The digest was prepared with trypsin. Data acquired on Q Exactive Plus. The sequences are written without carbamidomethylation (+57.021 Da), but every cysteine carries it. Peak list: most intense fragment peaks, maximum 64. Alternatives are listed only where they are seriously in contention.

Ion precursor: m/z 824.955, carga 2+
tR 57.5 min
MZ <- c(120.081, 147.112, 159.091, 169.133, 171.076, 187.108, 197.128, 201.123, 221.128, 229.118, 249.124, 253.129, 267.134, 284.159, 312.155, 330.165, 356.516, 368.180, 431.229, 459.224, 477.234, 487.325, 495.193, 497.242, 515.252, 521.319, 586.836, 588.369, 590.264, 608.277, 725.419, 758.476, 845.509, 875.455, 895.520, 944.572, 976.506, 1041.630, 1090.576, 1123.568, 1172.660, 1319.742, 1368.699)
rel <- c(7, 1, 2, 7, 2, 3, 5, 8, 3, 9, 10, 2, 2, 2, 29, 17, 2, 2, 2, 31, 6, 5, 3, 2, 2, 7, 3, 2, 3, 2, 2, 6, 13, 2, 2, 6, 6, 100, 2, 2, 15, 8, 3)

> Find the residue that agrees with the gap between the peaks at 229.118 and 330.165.
Measured gap 101.047 versus residue mass 101.048: a match to threonine (T).

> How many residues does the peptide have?
A total of 16 residues.

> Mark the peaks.
mz,ion
147.112,y1 +K
487.325,y5
588.369,y6 +T
758.476,y8 +GL
845.509,y9 +S
944.572,y10 +V
1041.630,y11 +P
521.319,y11++
1172.660,y12 +M
586.836,y12++
1319.742,y13 +F
229.118,b2 +DL
330.165,b3 +T
477.234,b4 +F
608.277,b5 +M
312.155,b3-H2O
459.224,b4-H2O
590.264,b5-H2O
201.123,a2
169.133,int. PV-CO
187.108,int. VS
197.128,int. PV
221.128,int. TF-CO
249.124,int. TF
284.159,int. PVS
120.081,immonium F

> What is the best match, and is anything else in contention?
DLTFMPVSGLTGLGLK
How sure: firm
Other contenders: -